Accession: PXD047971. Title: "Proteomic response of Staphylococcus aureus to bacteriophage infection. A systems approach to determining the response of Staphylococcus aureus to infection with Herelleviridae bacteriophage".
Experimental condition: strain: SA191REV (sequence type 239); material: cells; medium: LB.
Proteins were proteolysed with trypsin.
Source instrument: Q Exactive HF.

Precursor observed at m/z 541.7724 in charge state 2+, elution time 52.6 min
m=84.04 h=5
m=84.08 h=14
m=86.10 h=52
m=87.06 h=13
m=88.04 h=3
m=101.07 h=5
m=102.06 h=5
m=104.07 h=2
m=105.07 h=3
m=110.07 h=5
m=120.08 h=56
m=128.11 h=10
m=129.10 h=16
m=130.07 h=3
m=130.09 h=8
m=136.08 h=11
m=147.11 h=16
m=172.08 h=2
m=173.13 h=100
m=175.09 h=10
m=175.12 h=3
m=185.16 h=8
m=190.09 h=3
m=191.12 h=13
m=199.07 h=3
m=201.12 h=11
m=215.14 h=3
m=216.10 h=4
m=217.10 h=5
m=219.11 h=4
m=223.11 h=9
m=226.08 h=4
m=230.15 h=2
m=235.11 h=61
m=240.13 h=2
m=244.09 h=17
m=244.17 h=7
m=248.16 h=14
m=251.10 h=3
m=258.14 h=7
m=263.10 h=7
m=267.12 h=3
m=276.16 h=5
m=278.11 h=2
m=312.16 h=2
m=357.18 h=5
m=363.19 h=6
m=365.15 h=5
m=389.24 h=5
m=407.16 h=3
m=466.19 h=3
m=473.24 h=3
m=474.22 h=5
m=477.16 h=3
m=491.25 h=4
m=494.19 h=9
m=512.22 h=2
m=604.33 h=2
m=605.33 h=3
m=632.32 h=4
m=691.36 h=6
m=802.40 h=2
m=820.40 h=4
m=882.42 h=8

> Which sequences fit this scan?
SISYNEIEK (confidence 0.99)

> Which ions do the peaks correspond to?
173.13  a2
86.10  Imm-L/I
147.11  y1
129.10  y1-H2O
84.08  Imm-K-NH3
87.06  Imm-N
136.08  Imm-Y
201.12  b2
494.19  int(SYNE)
130.09  y1-NH3
882.42  y7
258.14  y2-H2O
276.16  y2
84.04  Imm-E-H2O
102.06  Imm-E
389.24  y3
365.15  int(SYN)
357.18  int(NEI)
632.32  y5
407.16  int(YNE)

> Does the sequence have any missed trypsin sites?
No missed sites.